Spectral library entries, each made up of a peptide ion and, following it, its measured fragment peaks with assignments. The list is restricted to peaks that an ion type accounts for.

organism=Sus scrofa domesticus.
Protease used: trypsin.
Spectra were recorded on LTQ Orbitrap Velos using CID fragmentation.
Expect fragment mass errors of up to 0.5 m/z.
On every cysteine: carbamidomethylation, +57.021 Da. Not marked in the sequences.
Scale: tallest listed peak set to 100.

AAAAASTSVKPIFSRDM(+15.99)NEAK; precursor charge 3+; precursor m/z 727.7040
356.3	10	b5
609.7	11	y16+++
633.2	25	y17+++
656.9	20	y18+++
662.6	24	y11++
680.7	50	y19+++
776.1	30	y13++
787.7	17	b16++
819.7	21	y14++
870.3	61	y15++
913.7	100	y16++
949.3	77	y17++
982.7	38	b19++
984.9	39	y18++
1019.9	18	y19++
1323.8	13	y11
P(correct): 99%

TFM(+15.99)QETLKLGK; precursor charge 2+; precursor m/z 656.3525
204.3	23	y2
221.1	42	a2
317.3	51	y3
396.4	15	b3
427.3	21	y4-H2O
445.3	56	y4
446.4	15	y4 isotope
532.5	100	y9++
558.4	15	y5
606.2	40	y10++
754.5	15	b6
788.6	49	y7
899.6	46	y8-NH3
916.7	59	y8
1045.6	24	y9-H2O
1108.7	18	b9
P(correct): 99%

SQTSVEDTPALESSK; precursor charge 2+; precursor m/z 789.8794
317.1	17	b3
432.4	19	y4-H2O
450.2	34	y4
485.2	29	b5-H2O
731.5	98	y7
732.4	48	y7 isotope
832.5	24	y8
848.4	21	b8
947.6	53	y9
948.7	17	y9 isotope
999.5	22	b10-NH3
1016.6	26	b10
1058.5	27	y10-H2O
1076.6	100	y10
1077.6	59	y10 isotope
1258.7	17	b12
1363.7	31	y13
P(correct): 99%

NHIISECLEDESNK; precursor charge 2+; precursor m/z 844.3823
252.1	56	b2
347.3	19	b3-H2O
348.2	69	y3
365.3	100	b3
461.4	20	b4-NH3
477.3	38	y4
478.3	53	b4
479.3	17	b4 isotope
592.4	30	y5
721.4	16	y6
1210.5	41	y10
1211.5	100	b10
1323.6	37	y11
P(correct): 99%

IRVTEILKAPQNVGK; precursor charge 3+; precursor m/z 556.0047
204.1	8	y2
321.9	13	y6++
357.5	15	y7++
417.4	8	y4
421.7	11	y8++
470.5	13	b4
477.4	8	b8++
599.5	28	b5
600.4	15	b5 isotope
624.4	10	y6-H2O
625.8	12	b11++
642.5	100	y6
643.5	36	y6 isotope
712.6	47	b6
713.5	66	y7
714.6	27	y7 isotope
825.7	60	b7
826.6	26	b7 isotope
841.7	16	y8
953.6	13	b8
P(correct): 99%